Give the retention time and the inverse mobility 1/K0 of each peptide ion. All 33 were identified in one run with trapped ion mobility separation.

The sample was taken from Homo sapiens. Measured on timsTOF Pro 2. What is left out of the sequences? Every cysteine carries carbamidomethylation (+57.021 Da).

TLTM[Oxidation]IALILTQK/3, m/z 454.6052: 83.9 min, 1/K0 0.789
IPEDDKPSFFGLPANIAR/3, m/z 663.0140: 78.4 min, 1/K0 0.889
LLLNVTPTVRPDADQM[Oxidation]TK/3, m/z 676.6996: 62.9 min, 1/K0 0.945
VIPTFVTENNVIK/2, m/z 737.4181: 72.5 min, 1/K0 1.052
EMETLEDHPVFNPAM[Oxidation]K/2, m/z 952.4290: 59.0 min, 1/K0 1.179
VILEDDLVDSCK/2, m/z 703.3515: 64.0 min, 1/K0 1.054
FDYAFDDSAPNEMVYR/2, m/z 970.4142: 75.6 min, 1/K0 1.161
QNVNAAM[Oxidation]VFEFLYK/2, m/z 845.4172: 90.6 min, 1/K0 1.098
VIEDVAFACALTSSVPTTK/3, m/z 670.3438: 83.9 min, 1/K0 0.992
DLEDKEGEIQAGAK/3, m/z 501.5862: 38.9 min, 1/K0 0.833
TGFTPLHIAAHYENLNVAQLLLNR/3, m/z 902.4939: 91.8 min, 1/K0 1.038
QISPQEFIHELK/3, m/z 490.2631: 70.7 min, 1/K0 0.824
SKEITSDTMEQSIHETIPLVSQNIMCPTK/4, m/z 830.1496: 81.3 min, 1/K0 1.052
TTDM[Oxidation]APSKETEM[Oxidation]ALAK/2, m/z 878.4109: 33.4 min, 1/K0 1.116
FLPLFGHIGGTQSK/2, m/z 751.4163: 70.9 min, 1/K0 1.102
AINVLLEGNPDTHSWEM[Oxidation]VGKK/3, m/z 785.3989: 65.0 min, 1/K0 1.029
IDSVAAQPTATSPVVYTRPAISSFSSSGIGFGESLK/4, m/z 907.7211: 86.3 min, 1/K0 1.165
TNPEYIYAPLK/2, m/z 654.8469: 61.5 min, 1/K0 0.978
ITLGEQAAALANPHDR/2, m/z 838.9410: 58.1 min, 1/K0 1.165
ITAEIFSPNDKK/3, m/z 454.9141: 48.8 min, 1/K0 0.801
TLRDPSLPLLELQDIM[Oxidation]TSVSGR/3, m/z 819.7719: 90.6 min, 1/K0 0.958
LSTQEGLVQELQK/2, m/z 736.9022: 60.4 min, 1/K0 1.032
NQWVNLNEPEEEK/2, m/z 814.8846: 58.0 min, 1/K0 1.064
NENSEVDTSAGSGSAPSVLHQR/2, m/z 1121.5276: 43.6 min, 1/K0 1.222
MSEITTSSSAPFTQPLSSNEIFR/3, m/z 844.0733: 84.2 min, 1/K0 0.984
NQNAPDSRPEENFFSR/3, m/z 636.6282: 49.9 min, 1/K0 0.900
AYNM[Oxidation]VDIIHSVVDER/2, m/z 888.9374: 67.5 min, 1/K0 1.119
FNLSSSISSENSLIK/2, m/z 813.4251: 73.4 min, 1/K0 1.085
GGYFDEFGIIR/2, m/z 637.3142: 82.2 min, 1/K0 0.965
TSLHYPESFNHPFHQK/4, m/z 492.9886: 46.2 min, 1/K0 0.854
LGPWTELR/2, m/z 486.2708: 63.2 min, 1/K0 0.859
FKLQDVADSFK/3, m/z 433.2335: 67.9 min, 1/K0 0.827
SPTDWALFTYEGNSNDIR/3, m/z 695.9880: 83.0 min, 1/K0 0.940